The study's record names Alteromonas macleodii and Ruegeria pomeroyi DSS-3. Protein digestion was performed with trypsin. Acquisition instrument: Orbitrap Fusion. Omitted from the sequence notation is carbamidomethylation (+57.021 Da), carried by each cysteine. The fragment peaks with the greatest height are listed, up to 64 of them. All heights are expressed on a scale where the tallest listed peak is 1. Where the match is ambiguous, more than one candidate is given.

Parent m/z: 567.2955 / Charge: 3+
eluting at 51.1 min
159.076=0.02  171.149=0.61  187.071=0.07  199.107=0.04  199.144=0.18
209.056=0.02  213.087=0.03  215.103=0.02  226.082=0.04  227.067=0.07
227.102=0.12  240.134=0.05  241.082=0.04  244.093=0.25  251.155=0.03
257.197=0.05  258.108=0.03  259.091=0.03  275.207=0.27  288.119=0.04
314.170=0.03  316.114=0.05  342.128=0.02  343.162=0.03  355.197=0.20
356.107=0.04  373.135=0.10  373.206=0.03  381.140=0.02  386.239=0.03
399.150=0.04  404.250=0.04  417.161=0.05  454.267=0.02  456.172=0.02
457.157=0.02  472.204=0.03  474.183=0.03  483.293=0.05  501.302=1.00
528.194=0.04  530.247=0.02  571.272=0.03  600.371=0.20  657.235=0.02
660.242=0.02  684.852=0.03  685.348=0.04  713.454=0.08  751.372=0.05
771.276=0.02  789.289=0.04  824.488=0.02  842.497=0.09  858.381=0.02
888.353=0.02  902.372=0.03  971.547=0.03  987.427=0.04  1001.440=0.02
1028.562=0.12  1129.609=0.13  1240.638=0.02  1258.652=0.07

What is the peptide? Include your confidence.
VVDQETGEEIVPEKK (confidence 99%)

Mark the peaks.
501.302 [y4], 171.149 [a2], 275.207 [y2], 244.093 [DQ internal], 600.371 [y5], 355.197 [PEK internal], 199.144 [b2], 1129.609 [y10], 1028.562 [y9], 227.102 [PE internal], 373.135 [DQE internal], 842.497 [y7], 713.454 [y6], 187.071 [GE internal], 1258.652 [y11], 417.161 [ETGE internal], 483.293 [y4-H2O], 751.372 [y13²⁺], 316.114 [GEE internal], 257.197 [y2-H2O], 199.107 [PE-CO internal], 241.082 [EE-H2O internal], 685.348 [y12-NH3²⁺], 288.119 [ETG internal], 987.427 [b9], 404.250 [y3], 258.108 [QE internal], 314.170 [b3], 386.239 [y3-H2O], 474.183 [DQET internal], 971.547 [y8], 251.155 [y4²⁺], 343.162 [VDQ internal], 259.091 [EE internal], 684.852 [y12-H2O²⁺], 571.272 [b5], 472.204 [VDQE internal], 159.076 [TG internal], 1240.638 [y11-H2O], 454.267 [VPEK internal], 858.381 [b8], 215.103 [VD internal], 824.488 [y7-H2O]

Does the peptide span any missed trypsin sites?
The count is 1, after K14.